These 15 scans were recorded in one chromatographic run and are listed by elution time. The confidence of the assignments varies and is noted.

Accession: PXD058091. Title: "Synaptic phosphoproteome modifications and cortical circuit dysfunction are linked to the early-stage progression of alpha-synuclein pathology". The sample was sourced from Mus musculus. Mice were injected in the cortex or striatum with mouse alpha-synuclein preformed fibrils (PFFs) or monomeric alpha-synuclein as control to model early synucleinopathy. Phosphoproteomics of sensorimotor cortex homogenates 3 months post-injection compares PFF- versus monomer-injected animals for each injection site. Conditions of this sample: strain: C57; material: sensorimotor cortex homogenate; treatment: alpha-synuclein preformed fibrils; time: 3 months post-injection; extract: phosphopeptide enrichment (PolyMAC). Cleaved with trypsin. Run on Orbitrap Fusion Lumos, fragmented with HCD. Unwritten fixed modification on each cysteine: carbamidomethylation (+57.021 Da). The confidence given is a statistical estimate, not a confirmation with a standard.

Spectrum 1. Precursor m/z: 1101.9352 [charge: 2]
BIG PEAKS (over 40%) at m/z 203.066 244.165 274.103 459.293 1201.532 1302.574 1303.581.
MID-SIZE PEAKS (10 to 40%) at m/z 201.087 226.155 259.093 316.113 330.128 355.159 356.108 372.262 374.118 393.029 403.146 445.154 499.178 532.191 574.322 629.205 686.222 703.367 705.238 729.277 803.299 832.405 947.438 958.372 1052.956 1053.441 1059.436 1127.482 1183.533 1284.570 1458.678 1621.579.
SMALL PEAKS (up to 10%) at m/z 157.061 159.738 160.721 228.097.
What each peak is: int(AE) (201.087); b2 (203.066); y2-H2O (226.155); y2 (244.165); int(EE) (259.093); b3 (274.103); int(DAE) (316.113); int(AEE) (330.128); int(EED-H2O) (356.108); y3 (372.262); int(EED) (374.118); b4 (403.146); int(DAEE) (445.154); y4 (459.293); b5 (532.191); y5 (574.322); b6-H2O (629.205); b7-H2O (686.222); y6 (703.367); b8 (803.299); y7 (832.405); y8 (947.438); parent-H3PO4^2 (1052.956); y11-H3PO4 (1201.532); y12-H3PO4 (1302.574); y12-H3PO4 M+1 (1303.581); y14-H3PO4 (1458.678)
Candidate: SDAEEDGVTGS(+79.97)QDEEDSKPK (confidence 98%)
Mods: phosphorylation on S11
Bond coverage: 12 of 19
Protein: Calnexin (Canx, P35564)
Neutral mass: 2201.856 Da

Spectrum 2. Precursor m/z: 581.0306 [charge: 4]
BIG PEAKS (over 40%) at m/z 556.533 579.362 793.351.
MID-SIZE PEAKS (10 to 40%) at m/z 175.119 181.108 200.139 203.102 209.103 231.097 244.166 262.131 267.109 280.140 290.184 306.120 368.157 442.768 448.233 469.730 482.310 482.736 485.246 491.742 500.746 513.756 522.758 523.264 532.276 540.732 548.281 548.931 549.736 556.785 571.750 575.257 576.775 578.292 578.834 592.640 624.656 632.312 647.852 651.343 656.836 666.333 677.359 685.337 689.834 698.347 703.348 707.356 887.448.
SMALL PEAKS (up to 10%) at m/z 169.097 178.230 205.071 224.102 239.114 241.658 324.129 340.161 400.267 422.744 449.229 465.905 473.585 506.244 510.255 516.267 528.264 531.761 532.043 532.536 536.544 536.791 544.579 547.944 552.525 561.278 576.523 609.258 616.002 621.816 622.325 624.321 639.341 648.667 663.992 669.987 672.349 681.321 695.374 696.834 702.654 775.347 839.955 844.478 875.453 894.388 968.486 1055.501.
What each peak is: y1 (175.119); a2 (181.108); b2 (209.103); y4^2 (241.658); b3-H2O (262.131); b3 (280.140); y5^2 (290.184); y7^2 (422.744); b5 (448.233); y4 (482.310); parent-H3PO4^4 (556.533); parent-H3PO4^4 M+1 (556.785); parent-H2O^4 (576.523); parent-NH3^4 (576.775); y10^2 (578.834); y5 (579.362); b7 (632.312); y18^3 (681.321); b8-H2O (685.337); b8 (703.348); y7 (844.478)
Candidate: HAAPAPSAKS(+79.97)S(+79.97)PSKHQPPPIR (confidence 85%); else HAAPAPSAKSS(+79.97)PS(+79.97)KHQPPPIR (confidence 5%)
Mods: phosphorylation on S10 and phosphorylation on S11
Bond coverage: 10 of 20
Protein: Dihydropyrimidinase-related protein 1 (Crmp1, P97427)
Neutral mass: 2320.093 Da

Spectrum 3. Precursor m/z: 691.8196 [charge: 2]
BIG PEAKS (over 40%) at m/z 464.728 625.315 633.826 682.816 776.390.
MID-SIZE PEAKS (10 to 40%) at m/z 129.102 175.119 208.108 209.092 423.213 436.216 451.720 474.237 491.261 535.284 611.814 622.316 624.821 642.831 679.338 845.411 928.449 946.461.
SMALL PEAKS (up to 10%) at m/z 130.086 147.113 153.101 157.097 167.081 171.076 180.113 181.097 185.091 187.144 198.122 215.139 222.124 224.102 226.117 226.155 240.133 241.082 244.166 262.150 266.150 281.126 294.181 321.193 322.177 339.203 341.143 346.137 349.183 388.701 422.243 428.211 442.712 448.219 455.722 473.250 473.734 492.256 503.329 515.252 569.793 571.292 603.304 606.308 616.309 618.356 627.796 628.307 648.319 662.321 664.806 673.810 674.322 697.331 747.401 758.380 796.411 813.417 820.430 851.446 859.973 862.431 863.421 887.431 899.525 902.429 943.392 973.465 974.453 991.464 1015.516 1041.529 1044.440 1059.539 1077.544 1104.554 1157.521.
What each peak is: y1 (175.119); int(LT-CO) (187.144); a2 (198.122); b2-H2O (208.108); b2-NH3 (209.092); int(LT) (215.139); b2 (226.117); y2 (262.150); b3-H2O (321.193); b3-NH3 (322.177); b3 (339.203); y3 (349.183); y8^2 (388.701); b4-H2O (422.243); y9-H3PO4^2 (423.213); y4 (436.216); y10-H3PO4^2 (473.734); y5 (535.284); y6 (622.316); y12^2 (627.796); parent-H3PO4^2 (642.831); y7-NH3 (662.321); y7 (679.338); parent-H2O^2 (682.816); y8-H2O (758.380); y8 (776.390); y9-H3PO4 (845.411); y9 (943.392); y10-H3PO4 (946.461); y10 (1044.440); y11-H3PO4 (1059.539); y11 (1157.521)
Candidate: QPLTS(+79.97)PGSVSSSR (confidence 98%)
Mods: phosphorylation on S5
Bond coverage: 12 of 12
Protein: Dematin (Dmtn, Q9WV69)
Neutral mass: 1381.625 Da

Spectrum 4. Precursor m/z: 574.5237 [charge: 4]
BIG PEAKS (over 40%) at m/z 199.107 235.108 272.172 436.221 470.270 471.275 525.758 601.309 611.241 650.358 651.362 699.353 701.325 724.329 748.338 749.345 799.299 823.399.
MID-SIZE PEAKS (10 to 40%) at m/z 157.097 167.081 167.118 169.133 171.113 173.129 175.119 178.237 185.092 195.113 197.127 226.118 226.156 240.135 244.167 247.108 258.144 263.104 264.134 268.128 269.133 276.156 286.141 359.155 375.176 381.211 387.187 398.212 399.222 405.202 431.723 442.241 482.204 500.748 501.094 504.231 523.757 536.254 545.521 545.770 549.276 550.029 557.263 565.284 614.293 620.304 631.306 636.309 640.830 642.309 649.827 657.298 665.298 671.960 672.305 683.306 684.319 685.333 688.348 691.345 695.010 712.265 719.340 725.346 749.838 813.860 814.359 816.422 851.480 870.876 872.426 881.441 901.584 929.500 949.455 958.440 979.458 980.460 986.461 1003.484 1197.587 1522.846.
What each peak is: y1 (175.119); y2 (272.172); int(VSGD) (359.155); y4-H3PO4 (442.241); b5 (482.204); b10-NH3^2 (549.276); parent-H3PO4^4 (550.029); y5-H3PO4 (557.263); b6 (611.241); y6-H3PO4 (614.293); b12-H2O^2 (640.830); b12^2 (649.827); b13^2 (699.353); y7-H3PO4 (701.325); y6 (712.265); b7 (724.329); y7 (799.299); b8 (823.399); b9 (986.461)
Candidate: TDHGAEIVYKSPVVSGDTS(+79.97)PR (confidence 80%); else TDHGAEIVYKSPVVSGDT(+79.97)SPR (confidence 15%)
Protein: Microtubule-associated protein tau (Mapt, P10637)
Neutral mass: 2294.066 Da

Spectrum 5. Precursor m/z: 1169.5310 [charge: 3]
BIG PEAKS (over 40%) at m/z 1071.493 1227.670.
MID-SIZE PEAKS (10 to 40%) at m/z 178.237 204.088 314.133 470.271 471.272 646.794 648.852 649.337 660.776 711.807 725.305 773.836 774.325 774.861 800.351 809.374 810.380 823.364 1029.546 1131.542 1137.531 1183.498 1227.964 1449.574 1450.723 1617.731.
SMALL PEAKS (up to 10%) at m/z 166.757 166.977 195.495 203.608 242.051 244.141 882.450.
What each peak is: b2 (244.141); int(PSE) (314.133); y14-H3PO4^2 (648.852); b13^2 (660.776); b14^2 (725.305); b15^2 (773.836); y16^2 (774.861); b7 (810.380); b16^2 (823.364); y19-H3PO4^2 (882.450); b12 (1183.498); y13 (1227.670); b14 (1449.574); b34-H3PO4^2 (1617.731)
Candidate: SRPPEQDGSGGDHEPVPSEPGS(+79.97)PTTTVAATAAAPR (confidence 85%); else something unlisted (confidence 15%)
Mods: phosphorylation on S22
Bond coverage: 9 of 34
Protein: Family with sequence similarity 8, member A1 (Fam8a1, Q3URQ4)
Neutral mass: 3505.571 Da

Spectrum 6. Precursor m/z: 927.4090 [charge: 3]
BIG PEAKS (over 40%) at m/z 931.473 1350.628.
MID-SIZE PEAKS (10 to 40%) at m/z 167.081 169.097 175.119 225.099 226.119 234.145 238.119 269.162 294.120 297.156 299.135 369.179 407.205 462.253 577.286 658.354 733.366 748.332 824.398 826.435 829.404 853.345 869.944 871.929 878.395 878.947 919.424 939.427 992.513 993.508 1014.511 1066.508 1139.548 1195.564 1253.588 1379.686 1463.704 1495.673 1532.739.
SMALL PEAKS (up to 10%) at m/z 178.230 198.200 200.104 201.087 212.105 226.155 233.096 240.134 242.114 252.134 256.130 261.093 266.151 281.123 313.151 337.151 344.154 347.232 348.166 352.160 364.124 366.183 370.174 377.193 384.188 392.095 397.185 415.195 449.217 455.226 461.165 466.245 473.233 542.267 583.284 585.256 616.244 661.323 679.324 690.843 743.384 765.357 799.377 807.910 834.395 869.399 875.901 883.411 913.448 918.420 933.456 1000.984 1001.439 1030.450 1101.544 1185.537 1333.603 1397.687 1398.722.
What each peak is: b3 (200.104); y2 (234.145); b5 (344.154); y3 (347.232); b6-H2O (397.185); b6 (415.195); y4 (462.253); y9^2 (466.245); y5 (577.286); b8 (583.284); y7 (733.366); y15^2 (748.332); b10-H2O (765.357); y18^2 (875.901); y9 (931.473); y10-H3PO4 (1014.511); y11-H3PO4 (1101.544); y15-H3PO4 (1397.687); y15 (1495.673)
Candidate: AAGGSAPAAESCPSAPAGAST(+79.97)PTGVDDLSK (confidence 80%); else AAGGSAPAAESCPSAPAGAS(+79.97)TPTGVDDLSK (confidence 10%)
Protein: Coiled-coil domain-containing protein 85A (Ccdc85a, Q5SP85)
Neutral mass: 2779.205 Da

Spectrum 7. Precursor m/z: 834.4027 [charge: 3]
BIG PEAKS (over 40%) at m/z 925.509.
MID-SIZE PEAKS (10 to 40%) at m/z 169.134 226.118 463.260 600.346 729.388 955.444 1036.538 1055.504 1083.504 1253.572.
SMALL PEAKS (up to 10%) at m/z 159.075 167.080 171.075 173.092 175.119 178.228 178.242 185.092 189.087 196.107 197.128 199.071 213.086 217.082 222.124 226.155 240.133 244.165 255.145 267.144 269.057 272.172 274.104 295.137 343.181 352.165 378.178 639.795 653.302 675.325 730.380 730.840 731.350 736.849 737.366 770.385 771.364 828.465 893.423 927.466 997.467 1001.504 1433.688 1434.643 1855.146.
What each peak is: b2 (159.075); int(PV-CO) (169.134); y1 (175.119); int(PD-CO) (185.092); int(PV) (197.128); int(PD) (213.086); int(PQ) (226.118); y2-NH3 (255.145); y2 (272.172); b3 (274.104); y9^2 (463.260); y6 (600.346); y7 (729.388); y8 (828.465); y9 (925.509); b9 (955.444); y18^2 (1001.504); y10-NH3 (1036.538); b10 (1083.504); b12-H3PO4 (1253.572)
Candidate: ASDEPDRALQTS(+79.97)PQPVEGTGLPR (confidence 75%); else ASDEPDRALQT(+79.97)SPQPVEGTGLPR (confidence 15%)
Protein: Inositol hexakisphosphate and diphosphoinositol-pentakisphosphate kinase 1 (Ppip5k1, A2ARP1)
Neutral mass: 2500.186 Da

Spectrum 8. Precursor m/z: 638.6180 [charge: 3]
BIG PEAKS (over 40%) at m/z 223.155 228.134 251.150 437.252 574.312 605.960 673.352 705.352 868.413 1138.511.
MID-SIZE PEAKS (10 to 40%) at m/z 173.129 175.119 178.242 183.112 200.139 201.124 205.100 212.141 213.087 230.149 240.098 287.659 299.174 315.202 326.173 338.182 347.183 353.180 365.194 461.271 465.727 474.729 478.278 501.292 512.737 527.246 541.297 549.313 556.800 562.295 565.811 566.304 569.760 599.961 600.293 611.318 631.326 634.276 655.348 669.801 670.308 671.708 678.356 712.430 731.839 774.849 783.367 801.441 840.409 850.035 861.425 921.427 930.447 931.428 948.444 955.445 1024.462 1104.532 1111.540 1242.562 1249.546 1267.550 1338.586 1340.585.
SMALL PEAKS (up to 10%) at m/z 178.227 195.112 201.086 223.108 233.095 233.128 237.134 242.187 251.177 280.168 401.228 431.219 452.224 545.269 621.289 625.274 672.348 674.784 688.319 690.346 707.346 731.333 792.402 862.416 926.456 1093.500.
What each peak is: y1 (175.119); int(LN-CO) (200.139); int(AE) (201.086); a2 (223.155); int(LN) (228.134); int(HV) (237.134); b2 (251.150); y4^2 (287.659); int(NLA) (299.174); y2 (338.182); b3-H2O (347.183); y5^2 (353.180); b3 (365.194); b8-H3PO4^2 (431.219); y3 (437.252); b9-H3PO4^2 (474.729); b4 (478.278); y8-H3PO4^2 (512.737); b5 (549.313); y9-H3PO4^2 (569.760); y4 (574.312); parent-H3PO4^3 (605.960); y10-H3PO4^2 (634.276); y11-H3PO4^2 (669.801); y11-H3PO4^2 M+1 (670.308); b6 (678.356); y5-NH3 (688.319); y5 (705.352); y13-H3PO4^2 (783.367); b7 (792.402); b8-H3PO4 (861.425); y6 (868.413); y7 (955.445); y8-H3PO4 (1024.462); y9-H3PO4 (1138.511); b11-H3PO4 (1242.562); y10-H3PO4 (1267.550); y11-H3PO4 (1338.586)
Candidate: HLNLAENS(+79.97)SYMHVYR (confidence 98%)
Mods: phosphorylation on S8
Bond coverage: 13 of 14
Protein: Protein kinase C and casein kinase substrate in neurons protein 1 (Pacsin1, Q61644)
Neutral mass: 1912.832 Da

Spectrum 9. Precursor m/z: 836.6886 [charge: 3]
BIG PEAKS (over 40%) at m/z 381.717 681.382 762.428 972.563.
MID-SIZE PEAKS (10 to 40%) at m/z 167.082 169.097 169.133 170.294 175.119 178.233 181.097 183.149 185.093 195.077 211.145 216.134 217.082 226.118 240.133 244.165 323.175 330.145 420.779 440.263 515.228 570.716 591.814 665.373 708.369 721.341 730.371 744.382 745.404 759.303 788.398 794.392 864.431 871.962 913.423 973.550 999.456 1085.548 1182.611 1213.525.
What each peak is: y1 (175.119); y7^2 (381.717); y4 (440.263); b4 (515.228); y6 (665.373); y7-NH3 (745.404); b6 (759.303); y7 (762.428); y9 (972.563)
Candidate: HDYVEDS(+79.97)SEGGLS(+79.97)PLPPQPPAR (confidence 45%); else HDYVEDSS(+79.97)EGGLS(+79.97)PLPPQPPAR (confidence 40%); else something unlisted (confidence 15%)
Protein: Protein bassoon (Bsn, O88737)
Neutral mass: 2507.044 Da

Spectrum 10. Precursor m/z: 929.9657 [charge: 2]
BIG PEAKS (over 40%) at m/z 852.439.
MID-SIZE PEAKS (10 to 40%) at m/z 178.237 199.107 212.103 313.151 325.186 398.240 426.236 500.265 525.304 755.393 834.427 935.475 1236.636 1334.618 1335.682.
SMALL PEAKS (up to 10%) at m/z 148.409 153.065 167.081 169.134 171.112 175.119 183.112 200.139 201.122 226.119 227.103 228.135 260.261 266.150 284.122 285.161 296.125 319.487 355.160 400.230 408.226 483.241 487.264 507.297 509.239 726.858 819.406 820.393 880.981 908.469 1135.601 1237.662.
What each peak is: a2 (171.112); y1 (175.119); int(VT-H2O) (183.112); b2 (199.107); int(NI-CO) (200.139); int(VT) (201.122); int(PN) (212.103); int(NI) (228.135); b3-NH3 (296.125); b3 (313.151); int(PNI) (325.186); a4 (398.240); b4-H2O (408.226); b4 (426.236); y4-NH3 (483.241); y4 (500.265); b5-H2O (507.297); b5 (525.304); y7 (755.393); y8-H2O (834.427); y8 (852.439); parent-H3PO4^2 (880.981); y9-H3PO4 (935.475); y11-H3PO4 (1135.601); y12-H3PO4 (1236.636); y12 (1334.618)
Candidate: TPNIVTTVT(+79.97)PPGTPPMR (confidence 95%)
Mods: phosphorylation on T9
Bond coverage: 8 of 16
Protein: Kinase suppressor of Ras 2 (Ksr2, Q3UVC0)
Neutral mass: 1857.917 Da

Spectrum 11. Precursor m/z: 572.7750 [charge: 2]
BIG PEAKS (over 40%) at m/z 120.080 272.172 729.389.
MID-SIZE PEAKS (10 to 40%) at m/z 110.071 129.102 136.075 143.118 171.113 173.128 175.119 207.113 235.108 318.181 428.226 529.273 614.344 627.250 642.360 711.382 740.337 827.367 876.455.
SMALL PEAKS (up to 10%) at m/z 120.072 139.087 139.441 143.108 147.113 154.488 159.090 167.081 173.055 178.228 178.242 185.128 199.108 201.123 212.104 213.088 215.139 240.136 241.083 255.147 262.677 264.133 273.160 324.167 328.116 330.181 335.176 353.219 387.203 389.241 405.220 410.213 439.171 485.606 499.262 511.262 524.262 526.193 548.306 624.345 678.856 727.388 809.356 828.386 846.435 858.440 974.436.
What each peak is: F immonium (120.080); a2 (143.118); b2 (171.113); int(SL-CO) (173.128); y1 (175.119); int(SL) (201.123); int(FS-CO) (207.113); int(LT) (215.139); int(FS) (235.108); y2-NH3 (255.147); y2 (272.172); b3 (318.181); b4-H2O (387.203); y4-H3PO4 (428.226); y3 (439.171); y5-H3PO4 (529.273); y5 (627.250); y6-H3PO4 (642.360); y7-H3PO4 (729.389); y6 (740.337); y7-H2O (809.356); y7 (827.367); y8-H3PO4 (876.455); y8 (974.436)
Candidate: GLFSLTSS(+79.97)PR (confidence 98%)
Mods: phosphorylation on S8
Bond coverage: 7 of 9
Protein: Cell adhesion molecule 1 (Cadm1, E0CY16)
Neutral mass: 1143.535 Da

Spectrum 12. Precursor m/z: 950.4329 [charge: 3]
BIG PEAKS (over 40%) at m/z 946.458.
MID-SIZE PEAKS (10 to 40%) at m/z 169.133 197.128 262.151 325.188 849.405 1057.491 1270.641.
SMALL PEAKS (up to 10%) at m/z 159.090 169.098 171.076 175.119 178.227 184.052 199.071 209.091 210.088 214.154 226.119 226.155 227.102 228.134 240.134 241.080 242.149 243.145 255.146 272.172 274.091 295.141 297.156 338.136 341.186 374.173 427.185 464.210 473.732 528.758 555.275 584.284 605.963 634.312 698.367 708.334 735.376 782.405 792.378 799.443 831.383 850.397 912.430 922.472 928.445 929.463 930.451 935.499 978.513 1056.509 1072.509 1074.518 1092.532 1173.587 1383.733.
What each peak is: int(PV-CO) (169.133); y1 (175.119); int(PV) (197.128); int(EP-H2O) (209.091); int(QP) (226.119); int(EP) (227.102); int(LN) (228.134); int(NK) (243.145); y2 (262.151); int(PVQ) (325.188); b4-H3PO4 (341.186); y4 (464.210); y10^2 (473.732); y11-H2O^2 (528.758); y6 (634.312); y8 (792.378); y9 (849.405); y10-H2O (928.445); y10 (946.458); y11-H2O (1056.509); y11-NH3 (1057.491); y11 (1074.518); y12 (1173.587); y13 (1270.641)
Candidate: AS(+79.97)SLNFLNKS(+79.97)VEEPVQPGGTGLSDSR (confidence 45%); else ASS(+79.97)LNFLNKS(+79.97)VEEPVQPGGTGLSDSR (confidence 40%); else something unlisted (confidence 15%)
Protein: Kinesin light chain (Klc2, Q91YS4)
Neutral mass: 2848.277 Da

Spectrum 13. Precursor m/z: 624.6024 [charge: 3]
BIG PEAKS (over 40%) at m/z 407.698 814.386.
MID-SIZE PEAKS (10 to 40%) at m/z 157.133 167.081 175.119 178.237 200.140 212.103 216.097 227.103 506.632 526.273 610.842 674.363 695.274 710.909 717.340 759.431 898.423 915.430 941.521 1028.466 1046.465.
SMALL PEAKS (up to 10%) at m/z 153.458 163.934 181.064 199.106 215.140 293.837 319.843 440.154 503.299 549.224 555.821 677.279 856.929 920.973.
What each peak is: y1 (175.119); int(TP) (199.106); int(TN) (216.097); y6^2 (407.698); b6-H2O (677.279); b6 (695.274); y5 (717.340); y6 (814.386); y7-NH3 (898.423); y7 (915.430); y8-H2O (1028.466); y8 (1046.465)
Candidate: TACTNFMMTPY(+79.97)VVTR (confidence 90%)
Mods: phosphorylation on Y11
Bond coverage: 6 of 14
Protein: Mitogen-activated protein kinase 9 (Mapk9, Q9WTU6)
Neutral mass: 1870.785 Da

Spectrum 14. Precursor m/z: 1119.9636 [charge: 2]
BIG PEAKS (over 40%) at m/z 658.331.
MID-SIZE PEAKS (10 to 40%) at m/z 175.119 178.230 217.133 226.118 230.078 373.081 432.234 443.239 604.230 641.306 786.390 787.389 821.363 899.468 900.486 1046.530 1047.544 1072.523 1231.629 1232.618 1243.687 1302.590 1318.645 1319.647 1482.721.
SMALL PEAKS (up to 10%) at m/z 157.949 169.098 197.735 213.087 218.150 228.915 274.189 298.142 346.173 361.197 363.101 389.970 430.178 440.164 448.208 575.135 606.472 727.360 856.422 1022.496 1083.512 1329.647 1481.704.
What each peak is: y1 (175.119); b3-H3PO4 (298.142); y2 (361.197); y3 (432.234); y5-NH3 (641.306); y5 (658.331); y6 (786.390); y7 (899.468); y8 (1046.530); y10 (1231.629); y11 (1318.645); y12 (1481.704)
Candidate: LS(+79.97)DCSDYSGQFLQPEAWR (confidence 50%); else LSDCS(+79.97)DYSGQFLQPEAWR (confidence 45%)
Protein: Voltage-dependent calcium channel gamma-7 subunit (Cacng7, P62956)
Neutral mass: 2237.913 Da

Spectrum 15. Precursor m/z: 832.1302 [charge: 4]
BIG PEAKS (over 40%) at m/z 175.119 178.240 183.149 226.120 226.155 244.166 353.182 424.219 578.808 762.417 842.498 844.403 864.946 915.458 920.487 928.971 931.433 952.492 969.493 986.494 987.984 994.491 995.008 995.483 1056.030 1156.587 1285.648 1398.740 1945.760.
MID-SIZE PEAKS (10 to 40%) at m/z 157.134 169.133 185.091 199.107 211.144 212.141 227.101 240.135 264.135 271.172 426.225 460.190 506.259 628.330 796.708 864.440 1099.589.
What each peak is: y11^2 (578.808); y16^2 (864.440); y16^2 M+1 (864.946); y8 (915.458); y17^2 (928.971); y9-NH3 (969.493); y9 (986.494); y18^2 (994.491); y10 (1099.589); y11 (1156.587); y12 (1285.648); y13 (1398.740)
Candidate: ASQEPFS(+79.97)PAEDVMETDLLEGLAANQDRPSK (confidence 60%); else AS(+79.97)QEPFSPAEDVMETDLLEGLAANQDRPSK (confidence 30%)
Neutral mass: 3324.492 Da